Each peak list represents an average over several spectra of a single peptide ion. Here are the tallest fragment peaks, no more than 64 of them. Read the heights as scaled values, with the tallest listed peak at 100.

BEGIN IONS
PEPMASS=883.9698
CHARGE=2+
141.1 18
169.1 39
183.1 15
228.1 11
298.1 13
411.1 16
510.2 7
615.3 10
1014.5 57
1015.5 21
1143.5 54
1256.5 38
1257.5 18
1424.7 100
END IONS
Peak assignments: 228.1 [a(3)]; 1014.5 [y(8)]; 1015.5 [y(8) iso1]; 1143.5 [y(9)]; 1256.5 [y(10)]; 1257.5 [y(10) iso1]; 1424.7 [y(12)]
Peptide: AALSPALETAIDYYLR
How sure: 90%
Modified residues: none
Molecular formula: C81H127N19O25
Cleavages seen: 4 of 15

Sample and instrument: Material from Zea mays was analysed. Fragmentation used: HCD. Fragment masses are of low resolution, good to about 0.5 m/z.